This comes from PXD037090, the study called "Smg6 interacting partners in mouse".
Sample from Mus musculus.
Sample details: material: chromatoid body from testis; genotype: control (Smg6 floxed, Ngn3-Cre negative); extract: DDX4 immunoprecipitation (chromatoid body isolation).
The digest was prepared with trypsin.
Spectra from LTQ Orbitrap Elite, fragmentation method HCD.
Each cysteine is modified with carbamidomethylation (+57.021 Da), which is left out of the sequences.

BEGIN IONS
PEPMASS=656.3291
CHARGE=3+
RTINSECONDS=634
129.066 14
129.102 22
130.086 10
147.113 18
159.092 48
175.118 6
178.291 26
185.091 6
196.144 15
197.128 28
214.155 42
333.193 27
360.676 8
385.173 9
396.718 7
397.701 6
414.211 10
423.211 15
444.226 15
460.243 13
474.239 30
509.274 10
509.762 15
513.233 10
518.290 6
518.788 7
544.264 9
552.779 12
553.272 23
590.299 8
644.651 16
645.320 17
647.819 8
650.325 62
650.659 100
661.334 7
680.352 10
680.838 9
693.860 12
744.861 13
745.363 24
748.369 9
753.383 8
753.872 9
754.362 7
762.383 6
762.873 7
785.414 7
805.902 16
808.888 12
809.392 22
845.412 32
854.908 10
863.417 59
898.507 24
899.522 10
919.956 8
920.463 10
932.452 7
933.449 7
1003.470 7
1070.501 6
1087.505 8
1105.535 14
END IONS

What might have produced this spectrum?
QIDSHRVQASPSAEQWK [99%]

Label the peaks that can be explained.
147.113: y1, 333.193: y2, 590.299: y4, 661.334: y5, 748.369: y6, 845.412: y7, 423.211: y7^2, 932.452: y8, 1003.470: y9, 693.860: y12^2, 762.383: y13^2, 805.902: y14^2, 863.417: y15^2, 919.956: y16^2, 753.872: b14^2, 129.102: y1-H2O, 130.086: y1-NH3, 444.226: y3-NH3, 414.211: y7-H2O^2, 753.383: y13-H2O^2, 854.908: y15-NH3^2, 360.676: b6-NH3^2, 474.239: b8-NH3^2, 509.274: b9-H2O^2, 509.762: b9-NH3^2, 1105.535: b10-NH3, 552.779: b10-H2O^2, 553.272: b10-NH3^2, 645.320: b12-NH3^2, 680.352: b13-H2O^2, 680.838: b13-NH3^2, 744.861: b14-H2O^2, 745.363: b14-NH3^2, 808.888: b15-H2O^2, 809.392: b15-NH3^2, 214.155: a2, 650.325: parent-H2O^3, 650.659: parent-NH3^3, 185.091: SP internal, 385.173: PSAE internal, 513.233: PSAEQ internal, 159.092: immonium W, 920.463: y16^2 isotope, 933.449: y8 isotope

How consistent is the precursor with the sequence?
Against the calculated m/z of 656.3292, the error is -0.1 ppm.

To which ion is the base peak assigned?
The ion parent-NH3^3 gives the peak at m/z 650.659; it corresponds to the whole peptide after loss of ammonia.